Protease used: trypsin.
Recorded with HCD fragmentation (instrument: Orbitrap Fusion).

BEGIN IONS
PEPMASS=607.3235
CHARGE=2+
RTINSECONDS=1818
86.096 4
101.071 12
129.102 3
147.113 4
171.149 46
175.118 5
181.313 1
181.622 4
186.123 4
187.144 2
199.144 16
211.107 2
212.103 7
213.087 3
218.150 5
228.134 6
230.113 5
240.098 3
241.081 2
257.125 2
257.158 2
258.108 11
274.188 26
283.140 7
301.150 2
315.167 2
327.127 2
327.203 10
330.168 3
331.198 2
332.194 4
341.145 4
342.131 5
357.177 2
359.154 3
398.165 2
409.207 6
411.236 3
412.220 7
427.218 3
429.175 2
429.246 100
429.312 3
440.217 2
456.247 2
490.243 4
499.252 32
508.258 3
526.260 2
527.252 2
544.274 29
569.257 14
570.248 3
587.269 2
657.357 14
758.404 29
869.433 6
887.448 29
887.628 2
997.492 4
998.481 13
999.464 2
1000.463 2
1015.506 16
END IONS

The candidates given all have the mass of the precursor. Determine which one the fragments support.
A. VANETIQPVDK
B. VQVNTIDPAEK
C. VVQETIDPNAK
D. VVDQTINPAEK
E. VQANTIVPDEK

C, VVQETIDPNAK. Looking at matched b and y ions, we get 1 for A, 4 for B, 13 for C, 4 for D and 2 for E.

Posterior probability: 99%
Peak annotations: Imm-L/I = 86.096 | Imm-Q = 101.071 | y1-18 = 129.102 | y1 = 147.113 | a2 = 171.149 | b2 = 199.144 | PN internal = 212.103 | DP internal = 213.087 | y2 = 218.150 | VQ internal = 228.134 | QE-28 internal = 230.113 | QE-18 internal = 240.098 | QE internal = 258.108 | PNA internal = 283.140 | y3-17 = 315.167 | b3 = 327.203 | TID internal = 330.168 | y3 = 332.194 | QET-18 internal = 341.145 | VQE internal = 357.177 | QET internal = 359.154 | DPNA internal = 398.165 | y4-18 = 411.236 | y4-17 = 412.220 | TIDP internal = 427.218 | y4 = 429.246 | IDPN internal = 440.217 | b4 = 456.247 | y9-18^2+ = 499.252 | y9^2+ = 508.258 | y5-18 = 526.260 | y5-17 = 527.252 | y5 = 544.274 | y6 = 657.357 | y7 = 758.404 | y8-18 = 869.433 | y8 = 887.448 | y9-18 = 997.492 | y9-17 = 998.481 | y9 = 1015.506